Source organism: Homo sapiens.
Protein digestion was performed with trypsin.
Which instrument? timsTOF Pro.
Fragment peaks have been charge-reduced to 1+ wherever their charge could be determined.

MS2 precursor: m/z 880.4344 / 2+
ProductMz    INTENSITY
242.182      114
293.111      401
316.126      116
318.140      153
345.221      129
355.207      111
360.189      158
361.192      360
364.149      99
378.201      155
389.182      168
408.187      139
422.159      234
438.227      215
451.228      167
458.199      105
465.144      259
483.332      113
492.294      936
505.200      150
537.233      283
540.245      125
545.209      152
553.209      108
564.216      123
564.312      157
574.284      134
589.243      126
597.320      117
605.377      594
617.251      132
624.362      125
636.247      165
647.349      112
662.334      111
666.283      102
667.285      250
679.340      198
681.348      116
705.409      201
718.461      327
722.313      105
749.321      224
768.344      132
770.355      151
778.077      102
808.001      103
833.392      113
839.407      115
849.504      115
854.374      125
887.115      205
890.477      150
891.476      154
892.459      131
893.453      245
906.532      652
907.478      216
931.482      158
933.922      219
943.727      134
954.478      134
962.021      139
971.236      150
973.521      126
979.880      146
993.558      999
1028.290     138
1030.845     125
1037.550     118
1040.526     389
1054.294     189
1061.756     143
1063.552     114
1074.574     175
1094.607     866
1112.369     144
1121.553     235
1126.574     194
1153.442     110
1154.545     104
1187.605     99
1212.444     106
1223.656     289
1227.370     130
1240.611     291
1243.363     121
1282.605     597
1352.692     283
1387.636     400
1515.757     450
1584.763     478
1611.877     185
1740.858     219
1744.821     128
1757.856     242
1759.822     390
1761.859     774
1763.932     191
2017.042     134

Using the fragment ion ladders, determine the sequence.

The precursor sits at m/z 880.4344 with charge 2+, so the neutral mass is 1758.854 Da.

y ladder (C-terminus first), start = water + proton (19.018):
y? 345.221: +326.203 = an open gap
y? 492.294: +147.073 = F
y? 605.377: +113.083 = L/I
y? 718.461: +113.084 = L/I
y? 849.504: +131.043 = M
y? 906.532: +57.028 = G
y? 993.558: +87.026 = S
y? 1094.607: +101.049 = T
y? 1223.656: +129.049 = E
y? 1352.692: +129.036 = E
y? 1515.757: +163.065 = Y
Taking the last y ion from MH+ leaves 244.10 = a gap consistent with F + P, or M(+15.99) + P

b series, read from the N-terminus, starting from a proton (1.007):
b? 537.233: +536.226 = an open gap
b? 666.283: +129.050 = E
b? 854.374: +188.091 = a gap consistent with S + T

That gives [244.10 Da]YEETSGMLLF[326.203 Da]; these steps do not settle the rest. Mass does not tell L from I, so L stands for either.

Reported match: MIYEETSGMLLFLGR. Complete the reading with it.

- MI: calculated 244.125, observed 244.10
- LGR: calculated 326.207, observed 326.203
Calculated mass 1758.868 Da; observed 1758.854 Da.

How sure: probable, 90%
Peak identities: y3 345.22; int YEE 422.16; y4 492.29; b4 537.23; y5 605.38; b5 666.28; y6 718.46; b6-H2O 749.32; y7 849.50; b7 854.37; y8 906.53; y9 993.56; y10 1094.61; y11 1223.66; y12 1352.69; y13 1515.76